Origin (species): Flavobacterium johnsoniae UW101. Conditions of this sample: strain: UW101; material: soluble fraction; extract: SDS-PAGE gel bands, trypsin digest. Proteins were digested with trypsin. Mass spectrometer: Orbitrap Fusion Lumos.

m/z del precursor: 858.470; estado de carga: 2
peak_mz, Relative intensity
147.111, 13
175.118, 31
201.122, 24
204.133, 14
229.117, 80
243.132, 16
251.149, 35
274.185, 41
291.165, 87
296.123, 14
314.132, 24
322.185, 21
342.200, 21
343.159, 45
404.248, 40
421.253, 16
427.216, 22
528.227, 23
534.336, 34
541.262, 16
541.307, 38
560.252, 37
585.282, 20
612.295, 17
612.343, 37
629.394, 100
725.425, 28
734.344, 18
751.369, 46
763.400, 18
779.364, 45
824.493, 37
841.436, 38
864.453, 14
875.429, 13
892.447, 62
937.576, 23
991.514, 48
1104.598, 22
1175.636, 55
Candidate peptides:
- VELENGHIVIAHISGK, probability 99%
Mods: none; Calculated mass: 1714.9366 Da; Intensity explained: 63%; Taxon: Flavobacterium johnsoniae; Order taken from the database: V1-E2, E4-N5, G6-H7
Explained peaks: 147.111 (y1 +K); 204.133 (y2 +G); 291.165 (y3 +S); 404.248 (y4 +I); 541.307 (y5 +H); 612.343 (y6 +A); 725.425 (y7 +I); 824.493 (y8 +V); 937.576 (y9 +I); 229.117 (b2 +VE); 342.200 (b3 +L); 585.282 (b5 +EN); 779.364 (b7 +GH); 892.447 (b8 +I); 991.514 (b9 +V); 1104.598 (b10 +I); 1175.636 (b11 +A); 201.122 (a2); 751.369 (a7); 864.453 (a8); 243.132 (internal EL); 251.149 (internal HI); 322.185 (internal IAH); 421.253 (internal VIAH)